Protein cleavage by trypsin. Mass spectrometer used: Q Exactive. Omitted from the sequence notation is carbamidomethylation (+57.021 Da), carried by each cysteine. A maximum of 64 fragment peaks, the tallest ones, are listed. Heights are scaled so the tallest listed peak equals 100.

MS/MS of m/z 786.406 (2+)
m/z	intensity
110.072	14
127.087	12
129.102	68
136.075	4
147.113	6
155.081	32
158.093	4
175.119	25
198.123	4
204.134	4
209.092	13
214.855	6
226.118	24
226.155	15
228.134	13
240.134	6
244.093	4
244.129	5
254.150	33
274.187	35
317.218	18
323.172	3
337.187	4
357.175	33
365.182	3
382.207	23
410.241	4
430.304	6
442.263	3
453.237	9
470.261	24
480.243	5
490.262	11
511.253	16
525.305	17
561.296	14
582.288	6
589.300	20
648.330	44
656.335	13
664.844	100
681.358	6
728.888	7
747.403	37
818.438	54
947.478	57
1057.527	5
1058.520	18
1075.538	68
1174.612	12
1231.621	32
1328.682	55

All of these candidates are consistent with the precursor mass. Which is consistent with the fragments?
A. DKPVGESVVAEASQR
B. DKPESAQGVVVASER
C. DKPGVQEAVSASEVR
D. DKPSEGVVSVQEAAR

Best fit: C
Ion matches (b and y): 8 for A, 7 for B, 15 for C and 7 for D.

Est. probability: 99%
Annotation: 127.087 is PG-CO internal | 155.081 is PG internal | 158.093 is y1-NH3 | 175.119 is y1 | 226.118 is b2-H2O | 226.155 is KP internal | 228.134 is VQ internal | 244.129 is b2 | 254.150 is PGV internal | 274.187 is y2 | 323.172 is b3-H2O | 357.175 is VQE internal | 382.207 is PGVQ internal | 480.243 is b5-NH3 | 490.262 is y4 | 511.253 is PGVQE internal | 561.296 is y5 | 582.288 is PGVQEA internal | 648.330 is y6 | 656.335 is y13-NH3++ | 664.844 is y13++ | 728.888 is y14++ | 747.403 is y7 | 818.438 is y8 | 947.478 is y9 | 1057.527 is y10-H2O | 1058.520 is y10-NH3 | 1075.538 is y10 | 1174.612 is y11 | 1231.621 is y12 | 1328.682 is y13